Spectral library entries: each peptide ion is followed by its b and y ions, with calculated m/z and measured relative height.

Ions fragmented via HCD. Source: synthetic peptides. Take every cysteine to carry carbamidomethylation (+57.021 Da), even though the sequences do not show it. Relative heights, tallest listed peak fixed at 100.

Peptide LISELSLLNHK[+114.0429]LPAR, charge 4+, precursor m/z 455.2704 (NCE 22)
175.119 (2) = y1
227.175 (29) = b2
314.207 (3) = b3
343.209 (34) = y3
354.877 (3) = y8³⁺
392.572 (6) = y9³⁺
418.248 (8) = y6²⁺
421.582 (8) = y10³⁺
443.250 (17) = b4
454.930 (4) = b11³⁺
456.293 (6) = y4
459.277 (9) = y11³⁺
475.270 (35) = y7²⁺
492.624 (2) = b12³⁺
502.291 (3) = y12³⁺
531.302 (100) = y13³⁺
531.812 (81) = y8²⁺
556.334 (7) = b5
568.997 (21) = y14³⁺
588.354 (51) = y9²⁺
631.870 (99) = y10²⁺
643.366 (10) = b6
681.891 (1) = b11²⁺
688.412 (100) = y11²⁺
698.431 (3) = y5
738.433 (4) = b12²⁺
752.933 (14) = y12²⁺
756.450 (2) = b7
796.449 (12) = y13²⁺
835.490 (2) = y6

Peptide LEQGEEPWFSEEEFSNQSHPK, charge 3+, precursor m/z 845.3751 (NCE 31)
147.113 (15) = y1
243.134 (42) = b2
244.166 (58) = y2
371.193 (8) = b3
381.224 (6) = y3
468.257 (17) = y4
472.733 (4) = y8²⁺
596.315 (5) = y5
686.299 (5) = b6
709.813 (8) = y12²⁺
710.358 (16) = y6
783.352 (16) = b7
797.390 (50) = y7
876.387 (5) = y14²⁺
924.913 (100) = y15²⁺
944.458 (39) = y8
989.434 (5) = y16²⁺
1073.501 (31) = y9
1082.466 (16) = y18²⁺
1202.544 (25) = y10
1203.532 (7) = b10
1331.586 (19) = y11
1418.618 (58) = y12
1565.687 (27) = y13

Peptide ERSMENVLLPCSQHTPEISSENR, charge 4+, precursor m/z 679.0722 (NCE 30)
175.119 (3) = y1
289.162 (5) = y2
374.158 (3) = b6²⁺
423.692 (13) = b7²⁺
466.228 (7) = y8²⁺
480.234 (5) = b8²⁺
505.237 (1) = y4
547.914 (11) = y14³⁺
592.269 (7) = y5
633.266 (4) = b5
692.826 (3) = y12²⁺
705.353 (4) = y6
747.309 (25) = b6
772.842 (6) = y13²⁺
821.368 (100) = y14²⁺
846.377 (41) = b7
877.910 (17) = y15²⁺
931.448 (34) = y8
934.452 (7) = y16²⁺
959.461 (31) = b8
1032.496 (8) = y9
1072.546 (11) = b9
1169.555 (6) = y10